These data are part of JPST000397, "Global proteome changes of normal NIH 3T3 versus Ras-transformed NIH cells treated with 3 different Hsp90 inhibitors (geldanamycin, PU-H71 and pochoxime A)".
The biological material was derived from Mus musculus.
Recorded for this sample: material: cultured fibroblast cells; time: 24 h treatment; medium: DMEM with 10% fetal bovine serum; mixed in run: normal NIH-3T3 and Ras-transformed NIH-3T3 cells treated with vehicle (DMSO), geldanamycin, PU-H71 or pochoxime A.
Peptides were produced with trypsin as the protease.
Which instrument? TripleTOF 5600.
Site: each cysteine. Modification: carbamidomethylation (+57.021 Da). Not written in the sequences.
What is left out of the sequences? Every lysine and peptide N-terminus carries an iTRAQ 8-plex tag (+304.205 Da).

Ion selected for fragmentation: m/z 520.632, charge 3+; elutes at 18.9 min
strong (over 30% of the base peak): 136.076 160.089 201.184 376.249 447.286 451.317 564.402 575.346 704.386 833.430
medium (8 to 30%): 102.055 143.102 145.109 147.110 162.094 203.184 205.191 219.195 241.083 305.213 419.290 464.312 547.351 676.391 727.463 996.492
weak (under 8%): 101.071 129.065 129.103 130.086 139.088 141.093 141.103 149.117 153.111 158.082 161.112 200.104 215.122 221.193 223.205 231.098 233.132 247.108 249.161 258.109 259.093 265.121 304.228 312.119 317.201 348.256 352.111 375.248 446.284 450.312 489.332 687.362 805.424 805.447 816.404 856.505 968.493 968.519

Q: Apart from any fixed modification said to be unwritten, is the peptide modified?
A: Modifications to report: none.

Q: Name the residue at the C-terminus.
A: It is lysine (K).

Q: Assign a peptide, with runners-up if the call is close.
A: AAQEEYIK
How sure: 99%

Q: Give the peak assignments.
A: 451.32 [y1] | 564.40 [y2] | 727.46 [y3] | 856.51 [y4] | 376.25 [b1] | 447.29 [b2] | 575.35 [b3] | 704.39 [b4] | 833.43 [b5] | 996.49 [b6] | 968.52 [y5-NH3] | 687.36 [b4-NH3] | 816.40 [b5-NH3] | 348.26 [a1] | 419.29 [a2] | 547.35 [a3] | 676.39 [a4] | 968.49 [a6] | 200.10 [int. AQ] | 231.10 [int. EE-CO] | 241.08 [int. EE-H2O] | 258.11 [int. QE] | 259.09 [int. EE] | 101.07 [imm Q] | 102.06 [imm E] | 136.08 [imm Y] | 305.21 [intact tag]